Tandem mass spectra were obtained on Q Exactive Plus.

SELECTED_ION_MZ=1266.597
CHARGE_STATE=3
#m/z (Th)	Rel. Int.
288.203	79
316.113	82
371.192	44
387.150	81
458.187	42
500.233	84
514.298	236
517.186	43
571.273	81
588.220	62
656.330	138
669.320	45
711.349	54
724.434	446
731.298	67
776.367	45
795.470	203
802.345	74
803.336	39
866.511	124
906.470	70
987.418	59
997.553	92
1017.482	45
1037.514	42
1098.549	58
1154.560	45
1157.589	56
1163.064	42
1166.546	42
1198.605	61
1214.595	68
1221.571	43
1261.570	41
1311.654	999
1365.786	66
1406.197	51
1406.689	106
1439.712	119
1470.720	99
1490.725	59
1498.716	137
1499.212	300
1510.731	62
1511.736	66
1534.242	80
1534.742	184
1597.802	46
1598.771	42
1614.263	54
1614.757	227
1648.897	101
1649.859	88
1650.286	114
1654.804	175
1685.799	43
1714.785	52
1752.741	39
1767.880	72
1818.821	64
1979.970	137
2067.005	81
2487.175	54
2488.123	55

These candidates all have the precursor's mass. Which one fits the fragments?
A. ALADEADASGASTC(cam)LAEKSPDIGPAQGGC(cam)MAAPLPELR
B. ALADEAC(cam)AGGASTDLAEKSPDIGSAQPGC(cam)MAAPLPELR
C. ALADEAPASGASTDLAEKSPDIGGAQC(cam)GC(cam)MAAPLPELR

B

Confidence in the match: 99%
What each peak is: y2 at 288.203, y4 at 514.298, y6 at 724.434, y7 at 795.470, y8 at 866.511, y9 at 997.553, y10 at 1157.589, y11 at 1214.595, y12 at 1311.654, y12²⁺ at 656.330, y13 at 1439.712, y14 at 1510.731, y15 at 1597.802, y16 at 1654.804, y17 at 1767.880, y19 at 1979.970, y20 at 2067.005, y27²⁺ at 1406.197, y30²⁺ at 1498.716, y31²⁺ at 1534.242, y32²⁺ at 1614.263, b4 at 371.192, b5 at 500.233, b6 at 571.273, b7 at 731.298, b8 at 802.345, b11 at 987.418, b19 at 1818.821, y13-H2O²⁺ at 711.349, int(ADE) at 316.113, int(ADEA) at 387.150, int(PGC(cam)MA) at 517.186, int(PGC(cam)MAA) at 588.220, b8 isotope at 803.336, y27²⁺ isotope at 1406.689, y30²⁺ isotope at 1499.212, y14 isotope at 1511.736, y31²⁺ isotope at 1534.742